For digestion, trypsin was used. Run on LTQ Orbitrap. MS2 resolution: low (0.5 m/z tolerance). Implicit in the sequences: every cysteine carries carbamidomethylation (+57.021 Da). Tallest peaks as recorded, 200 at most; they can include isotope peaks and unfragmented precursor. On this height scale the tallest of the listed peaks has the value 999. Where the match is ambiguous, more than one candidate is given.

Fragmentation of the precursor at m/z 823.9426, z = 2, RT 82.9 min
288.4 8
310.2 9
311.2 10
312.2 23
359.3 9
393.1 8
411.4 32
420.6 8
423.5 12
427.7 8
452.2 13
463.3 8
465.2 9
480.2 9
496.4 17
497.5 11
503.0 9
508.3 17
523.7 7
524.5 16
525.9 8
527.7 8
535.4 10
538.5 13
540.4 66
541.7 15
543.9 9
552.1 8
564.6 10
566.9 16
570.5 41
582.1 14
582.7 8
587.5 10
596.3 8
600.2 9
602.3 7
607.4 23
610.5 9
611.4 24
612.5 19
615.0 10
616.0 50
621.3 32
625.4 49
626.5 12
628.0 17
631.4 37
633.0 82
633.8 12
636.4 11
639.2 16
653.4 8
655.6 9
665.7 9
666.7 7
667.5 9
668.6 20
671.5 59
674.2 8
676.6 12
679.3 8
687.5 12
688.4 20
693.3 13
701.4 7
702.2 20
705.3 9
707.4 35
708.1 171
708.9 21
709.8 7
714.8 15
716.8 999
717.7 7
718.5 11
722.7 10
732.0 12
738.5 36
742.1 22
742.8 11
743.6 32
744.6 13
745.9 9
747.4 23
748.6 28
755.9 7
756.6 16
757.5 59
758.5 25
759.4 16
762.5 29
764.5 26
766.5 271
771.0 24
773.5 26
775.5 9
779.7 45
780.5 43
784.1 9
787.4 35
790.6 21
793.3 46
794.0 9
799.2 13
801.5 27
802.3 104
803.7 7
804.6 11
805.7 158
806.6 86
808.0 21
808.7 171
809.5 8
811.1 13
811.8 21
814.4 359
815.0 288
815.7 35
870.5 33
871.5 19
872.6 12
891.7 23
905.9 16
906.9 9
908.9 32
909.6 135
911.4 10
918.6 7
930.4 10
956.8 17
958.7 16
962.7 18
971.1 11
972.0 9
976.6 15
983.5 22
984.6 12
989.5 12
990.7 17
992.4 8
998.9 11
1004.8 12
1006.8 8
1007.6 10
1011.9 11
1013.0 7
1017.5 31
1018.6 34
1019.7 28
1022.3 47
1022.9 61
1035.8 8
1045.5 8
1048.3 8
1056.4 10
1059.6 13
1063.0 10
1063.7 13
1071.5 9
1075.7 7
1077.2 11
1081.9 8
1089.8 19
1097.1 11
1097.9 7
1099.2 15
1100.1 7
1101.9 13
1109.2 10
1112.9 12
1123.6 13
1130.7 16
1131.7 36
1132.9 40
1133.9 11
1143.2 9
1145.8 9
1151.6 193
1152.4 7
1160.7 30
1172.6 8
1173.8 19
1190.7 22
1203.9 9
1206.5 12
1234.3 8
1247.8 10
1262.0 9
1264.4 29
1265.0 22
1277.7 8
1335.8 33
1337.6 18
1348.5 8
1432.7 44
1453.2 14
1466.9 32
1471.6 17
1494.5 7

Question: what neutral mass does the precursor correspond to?
It comes to 1645.871 Da, via (m/z − 1.00728) × 2.

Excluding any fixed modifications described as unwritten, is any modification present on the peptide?
Yes, report a heavy SILAC label on R14.

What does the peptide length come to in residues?
A total of 14 residues.

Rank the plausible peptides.
DVPALEITHTFLER[Label:13C(6)]
Posterior probability: 0.99

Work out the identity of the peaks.
- 312.2: b3
- 570.5: y4
- 607.4: b6-H2O
- 625.4: b6
- 626.5: b6 13C
- 633.0: y10++
- 671.5: y5
- 708.1: y12-H2O++
- 716.8: y12++
- 738.5: b7
- 766.5: y13++
- 790.6: y6-H2O
- 808.7: y6
- 809.5: y6 13C
- 815.0: precursor-H2O++
- 891.7: y7-H2O
- 909.6: y7
- 1151.6: y9
- 1335.8: y11
- 1466.9: b13

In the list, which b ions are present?
b3, b6, b7 and b13.

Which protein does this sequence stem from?
Amine oxidase [flavin-containing] A (Maoa, Q64133), residues 480 to 493.

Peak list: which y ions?
y4, y5, y6, y7, y9, y10, y11, y12 and y13.

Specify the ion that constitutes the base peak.
The peak at m/z 716.8 belongs to y12++, i.e. the last 12 residues (PALEITHTFLER), charge 2+.